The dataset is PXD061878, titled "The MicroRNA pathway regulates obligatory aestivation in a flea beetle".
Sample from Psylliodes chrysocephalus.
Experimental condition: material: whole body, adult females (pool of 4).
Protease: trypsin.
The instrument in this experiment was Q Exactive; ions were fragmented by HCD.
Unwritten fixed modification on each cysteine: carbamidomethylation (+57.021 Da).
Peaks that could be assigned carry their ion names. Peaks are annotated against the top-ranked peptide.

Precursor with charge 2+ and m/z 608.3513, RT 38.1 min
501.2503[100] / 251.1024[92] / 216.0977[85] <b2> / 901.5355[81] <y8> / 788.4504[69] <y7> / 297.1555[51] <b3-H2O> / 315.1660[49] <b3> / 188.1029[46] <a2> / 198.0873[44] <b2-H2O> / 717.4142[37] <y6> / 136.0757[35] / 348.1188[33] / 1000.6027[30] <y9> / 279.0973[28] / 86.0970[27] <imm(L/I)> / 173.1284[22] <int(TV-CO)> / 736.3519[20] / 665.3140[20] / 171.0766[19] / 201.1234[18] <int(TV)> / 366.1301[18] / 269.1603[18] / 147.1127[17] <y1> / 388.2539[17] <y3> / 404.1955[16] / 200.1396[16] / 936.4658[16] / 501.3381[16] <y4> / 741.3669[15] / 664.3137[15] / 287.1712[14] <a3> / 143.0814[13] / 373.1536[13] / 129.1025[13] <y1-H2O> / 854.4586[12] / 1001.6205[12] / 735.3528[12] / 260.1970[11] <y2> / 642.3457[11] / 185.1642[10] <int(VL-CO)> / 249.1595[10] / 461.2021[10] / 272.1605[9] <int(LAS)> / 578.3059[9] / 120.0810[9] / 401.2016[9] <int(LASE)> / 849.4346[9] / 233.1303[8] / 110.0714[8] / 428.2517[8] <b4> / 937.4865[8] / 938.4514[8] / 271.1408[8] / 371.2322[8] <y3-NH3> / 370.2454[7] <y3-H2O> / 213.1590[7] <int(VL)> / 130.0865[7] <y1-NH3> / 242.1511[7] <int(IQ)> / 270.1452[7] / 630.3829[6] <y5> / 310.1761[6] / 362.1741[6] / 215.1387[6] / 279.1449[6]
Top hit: NTVLASEIQLK (very high)
Elemental formula: C53H94N14O18; Explained intensity: 53%; Cleavages seen: 9 of 10; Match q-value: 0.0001; Protein: Class II aldolase/adducin N-terminal domain-containing protein (PSYICH_LOCUS2914, A0A9P0G636); Residues: 294-304; Neutral mass: 1214.688 Da
Likely also present: DYSLAYPPCK [z=2] - b2 = 279.0973, b3 = 366.1301, y3 = 404.1955, y4 = 501.2503, y5 = 664.3137, y6 = 735.3528